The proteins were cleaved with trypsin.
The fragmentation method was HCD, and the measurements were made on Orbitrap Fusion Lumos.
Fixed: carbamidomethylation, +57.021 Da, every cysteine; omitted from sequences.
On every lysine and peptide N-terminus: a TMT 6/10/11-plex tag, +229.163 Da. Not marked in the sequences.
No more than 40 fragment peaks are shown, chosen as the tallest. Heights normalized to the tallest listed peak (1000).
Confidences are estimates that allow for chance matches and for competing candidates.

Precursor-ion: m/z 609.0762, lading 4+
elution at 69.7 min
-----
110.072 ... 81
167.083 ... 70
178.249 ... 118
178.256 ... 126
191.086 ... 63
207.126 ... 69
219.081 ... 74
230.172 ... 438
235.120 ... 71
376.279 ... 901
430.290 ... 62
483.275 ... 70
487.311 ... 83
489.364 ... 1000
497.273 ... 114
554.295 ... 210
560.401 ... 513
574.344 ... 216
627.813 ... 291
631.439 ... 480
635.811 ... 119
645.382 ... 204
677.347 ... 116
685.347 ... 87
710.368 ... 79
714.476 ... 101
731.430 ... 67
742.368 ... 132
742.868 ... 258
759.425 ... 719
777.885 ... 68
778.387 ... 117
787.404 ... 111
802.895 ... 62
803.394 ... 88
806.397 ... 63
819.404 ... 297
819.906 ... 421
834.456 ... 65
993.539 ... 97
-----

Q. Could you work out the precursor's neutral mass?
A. A neutral mass of 2432.276 Da follows from (m/z − 1.00728) × 4.

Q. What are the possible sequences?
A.
1) SLGSANPHNM(diox)VNATM(ox)AALK, probability 90%

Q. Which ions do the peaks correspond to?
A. 110.072 is H immonium, 191.086 is internal-M(ox)A-CO, 207.126 is internal-PH-CO, 219.081 is internal-M(ox)A, 230.172 is cleaved tag, 235.120 is internal-PH, 376.279 is y1, 430.290 is b2, 487.311 is b3, 489.364 is y2, 497.273 is b8 2+, 554.295 is b9 2+, 560.401 is y3, 574.344 is b4, 631.439 is y4, 635.811 is b10 2+, 645.382 is b5, 685.347 is b11 2+, 714.476 is y5-CH4SO, 731.430 is a6, 742.368 is b12 2+, 759.425 is b6, 777.885 is b13 2+, 778.387 is b13 2+ 13C, 819.404 is b14-H2O 2+, 819.906 is b14-H2O 2+ 13C, 993.539 is b8

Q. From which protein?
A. Small ribosomal subunit protein uS5 (rpsE, B8G1Y3), residues 127 to 145.

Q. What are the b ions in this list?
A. b2, b3, b4, b5, b6, b8, b9, b10, b11, b12 and b13.